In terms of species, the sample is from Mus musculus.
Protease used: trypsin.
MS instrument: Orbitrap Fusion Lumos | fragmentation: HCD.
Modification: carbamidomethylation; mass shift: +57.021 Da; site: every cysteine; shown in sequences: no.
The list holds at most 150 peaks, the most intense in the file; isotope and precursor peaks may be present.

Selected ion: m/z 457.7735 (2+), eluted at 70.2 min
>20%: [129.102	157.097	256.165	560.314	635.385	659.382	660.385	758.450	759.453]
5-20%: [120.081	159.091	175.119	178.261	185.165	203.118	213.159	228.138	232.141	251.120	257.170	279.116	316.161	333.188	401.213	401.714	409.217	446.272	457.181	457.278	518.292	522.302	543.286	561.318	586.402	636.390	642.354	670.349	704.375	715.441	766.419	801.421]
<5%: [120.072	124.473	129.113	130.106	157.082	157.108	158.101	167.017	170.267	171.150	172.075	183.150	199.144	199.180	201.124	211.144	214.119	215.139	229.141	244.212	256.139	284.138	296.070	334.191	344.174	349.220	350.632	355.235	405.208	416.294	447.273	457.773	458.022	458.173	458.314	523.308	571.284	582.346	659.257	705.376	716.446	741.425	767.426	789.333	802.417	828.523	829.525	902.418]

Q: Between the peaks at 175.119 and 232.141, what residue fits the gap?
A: The gap equals 57.022 and corresponds to glycine (G), which has a residue mass of 57.021.

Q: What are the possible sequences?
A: (+43.01)-IVVNLTGR, probability 0.90

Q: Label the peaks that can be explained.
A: 175.119 is y1; 232.141 is y2; 333.188 is y3; 446.272 is y4; 560.314 is y5; 659.382 is y6; 758.450 is y7; 157.097 is b1; 256.165 is b2; 355.235 is b3; 157.108 is y1-18; 316.161 is y3-17; 543.286 is y5-17; 642.354 is y6-17; 741.425 is y7-17; 129.102 is a1; 457.773 is prec^2; 171.150 is internal VV-28; 199.144 is internal VV; 214.119 is internal VN; 215.139 is internal LT; 129.113 is Imm-R; 130.106 is a1 13C; 158.101 is b1 13C; 257.170 is b2 13C; 334.191 is y3 13C; 447.273 is y4 13C; 561.318 is y5 13C; 660.385 is y6 13C; 759.453 is y7 13C

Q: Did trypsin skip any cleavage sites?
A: No missed cleavages.

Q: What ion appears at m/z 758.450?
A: Ion y7 is the peak at m/z 758.450: the last 7 residues (VVNLTGR), charge 1+.

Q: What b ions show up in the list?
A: b1, b2 and b3.

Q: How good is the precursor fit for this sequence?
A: A theoretical m/z of 457.7745 puts the error at -2.3 ppm.